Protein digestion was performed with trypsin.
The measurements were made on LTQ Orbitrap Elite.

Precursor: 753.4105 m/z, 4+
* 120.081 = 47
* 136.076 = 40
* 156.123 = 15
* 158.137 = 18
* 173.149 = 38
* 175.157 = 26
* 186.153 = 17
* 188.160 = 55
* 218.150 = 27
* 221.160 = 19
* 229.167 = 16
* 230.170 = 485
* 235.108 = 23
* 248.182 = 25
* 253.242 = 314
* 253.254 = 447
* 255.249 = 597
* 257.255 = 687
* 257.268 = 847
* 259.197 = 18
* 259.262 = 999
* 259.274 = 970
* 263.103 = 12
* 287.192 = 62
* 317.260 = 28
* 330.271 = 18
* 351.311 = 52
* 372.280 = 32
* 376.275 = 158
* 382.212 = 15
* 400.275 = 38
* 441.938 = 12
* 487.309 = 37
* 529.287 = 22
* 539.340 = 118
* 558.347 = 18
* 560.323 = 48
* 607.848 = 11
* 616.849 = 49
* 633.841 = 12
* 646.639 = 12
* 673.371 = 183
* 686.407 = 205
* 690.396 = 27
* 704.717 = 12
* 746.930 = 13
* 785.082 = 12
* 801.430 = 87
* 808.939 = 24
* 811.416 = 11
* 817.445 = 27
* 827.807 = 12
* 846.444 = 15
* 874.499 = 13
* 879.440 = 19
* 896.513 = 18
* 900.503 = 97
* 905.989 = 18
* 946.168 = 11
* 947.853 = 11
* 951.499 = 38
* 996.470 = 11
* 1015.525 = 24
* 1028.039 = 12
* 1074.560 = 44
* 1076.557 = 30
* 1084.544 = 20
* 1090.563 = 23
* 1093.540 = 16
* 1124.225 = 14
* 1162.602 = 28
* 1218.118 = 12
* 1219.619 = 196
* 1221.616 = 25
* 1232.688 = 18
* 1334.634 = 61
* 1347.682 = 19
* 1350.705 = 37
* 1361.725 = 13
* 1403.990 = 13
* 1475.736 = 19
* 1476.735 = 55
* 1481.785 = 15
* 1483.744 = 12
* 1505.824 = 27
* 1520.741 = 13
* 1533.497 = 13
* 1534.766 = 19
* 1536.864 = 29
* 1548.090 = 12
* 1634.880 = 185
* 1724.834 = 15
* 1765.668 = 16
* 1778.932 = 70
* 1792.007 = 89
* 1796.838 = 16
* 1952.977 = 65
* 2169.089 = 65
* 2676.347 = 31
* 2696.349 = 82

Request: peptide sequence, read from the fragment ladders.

Precursor record: m/z 753.4105 | charge 4+ | neutral mass 3009.613 Da.

y series, read from the C-terminus, beginning at water plus a proton (19.018):
y1 376.275: +357.257 = K(+229.16)
y2 539.340: +163.065 = Y
y3 686.407: +147.067 = F
y4 801.430: +115.023 = D
y5 900.503: +99.073 = V
y6 1015.525: +115.022 = D
y7 1162.602: +147.077 = F
y8 1219.619: +57.017 = G
y9 1334.634: +115.015 = tentatively D
y11 1778.932: +444.298 = a gap (could be K(+229.16) + S, in either order)
What remains between the final y ion and the whole peptide (MH+)? 1231.69 = a gap, not read here

In the b series, reading runs from the N-terminus and begins at a proton (1.007):
b1 287.192: +286.185 = G with the terminal +229.16
b2 400.275: +113.083 = L/I
b3 487.309: +87.034 = S
b4 558.347: +71.038 = A
b5 673.371: +115.024 = D
b(n) 1232.688: +559.317 = a gap, not read here
b(n) 1792.007: +559.319 = a gap, not read here

So far the sequence reads (tmt)-GLSAD[gap 559.317][gap 444.298][gap 115.015]GFDVDFYK(tmt), with masses in place of the unread parts. L is written for L/I.

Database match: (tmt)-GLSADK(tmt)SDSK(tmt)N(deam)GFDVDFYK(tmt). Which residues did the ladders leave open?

The gap of 559.317 is K(tmt)SD, calculated 559.317.
The gap of 444.298 is SK(tmt), calculated 444.290.
The gap of 115.015 is N(deam), calculated 115.027.
Whole peptide: calculated 3009.611 Da, measured 3009.613.

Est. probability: 99%
Peak assignments: 376.275 = y1, 539.340 = y2, 686.407 = y3, 801.430 = y4, 900.503 = y5, 1015.525 = y6, 1162.602 = y7, 1219.619 = y8, 1334.634 = y9, 1778.932 = y11, 287.192 = b1, 400.275 = b2, 487.309 = b3, 558.347 = b4, 673.371 = b5, 1232.688 = b8, 616.849 = b8^2, 1792.007 = b11, 896.513 = b11^2, 607.848 = b8-H2O^2, 259.197 = a1, 372.280 = a2, 120.081 = immonium F, 136.076 = immonium Y, 230.170 = tag ion